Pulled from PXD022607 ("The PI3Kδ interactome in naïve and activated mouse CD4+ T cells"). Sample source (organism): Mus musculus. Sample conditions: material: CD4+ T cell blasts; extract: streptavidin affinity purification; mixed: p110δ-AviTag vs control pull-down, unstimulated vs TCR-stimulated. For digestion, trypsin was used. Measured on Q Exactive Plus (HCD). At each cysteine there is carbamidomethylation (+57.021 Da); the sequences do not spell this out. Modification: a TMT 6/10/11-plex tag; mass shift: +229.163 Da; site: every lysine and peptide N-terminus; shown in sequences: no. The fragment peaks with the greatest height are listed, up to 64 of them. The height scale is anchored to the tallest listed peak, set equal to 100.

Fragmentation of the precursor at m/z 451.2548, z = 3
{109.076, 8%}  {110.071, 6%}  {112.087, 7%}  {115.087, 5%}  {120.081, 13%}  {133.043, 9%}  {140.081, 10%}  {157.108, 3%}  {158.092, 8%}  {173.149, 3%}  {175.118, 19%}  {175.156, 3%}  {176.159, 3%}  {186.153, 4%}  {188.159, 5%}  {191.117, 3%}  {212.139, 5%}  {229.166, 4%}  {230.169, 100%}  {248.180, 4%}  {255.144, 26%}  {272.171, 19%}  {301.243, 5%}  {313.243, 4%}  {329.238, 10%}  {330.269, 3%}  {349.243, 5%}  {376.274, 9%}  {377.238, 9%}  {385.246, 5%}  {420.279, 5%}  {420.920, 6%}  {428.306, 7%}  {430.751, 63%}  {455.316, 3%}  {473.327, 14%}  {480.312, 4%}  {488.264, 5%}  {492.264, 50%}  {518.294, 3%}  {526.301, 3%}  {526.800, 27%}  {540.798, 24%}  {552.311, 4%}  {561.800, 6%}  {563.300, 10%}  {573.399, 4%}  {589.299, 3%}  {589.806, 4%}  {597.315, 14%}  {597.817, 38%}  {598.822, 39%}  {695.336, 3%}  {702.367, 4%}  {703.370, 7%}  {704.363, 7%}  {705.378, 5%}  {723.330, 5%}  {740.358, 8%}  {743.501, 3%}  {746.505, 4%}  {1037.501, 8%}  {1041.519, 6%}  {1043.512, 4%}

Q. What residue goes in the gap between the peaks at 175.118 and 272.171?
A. Gap: 97.053 | Match: proline (P) | Residue mass: 97.053

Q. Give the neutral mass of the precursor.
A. (m/z − 1.00728) × 3 = 1350.743 Da.

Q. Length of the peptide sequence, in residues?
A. Residue count: 7.

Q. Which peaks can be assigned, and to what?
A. y1 +R (175.118) | y2 +P (272.171) | y5 2+ +ACK (430.751) | y6 2+ +D (488.264) | b1 +F (377.238) | b2 +D (492.264) | b3 +A (563.300) | b4 +C (723.330) | b5 2+ +K (540.798) | y1-H2O (157.108) | y1-NH3 (158.092) | y2-NH3 (255.144) | a1 (349.243) | a4 (695.336) | int(DACK) (704.363) | immonium R-NH3 (112.087) | immonium F (120.081) | immonium C(cam) (133.043) | intact tag (230.169)

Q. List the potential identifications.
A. FDACKPR
Probability: 99%

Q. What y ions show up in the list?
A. y1, y2, y5 and y6.

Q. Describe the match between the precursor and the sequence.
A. The deviation from the calculated m/z of 451.2567 is -4.3 ppm.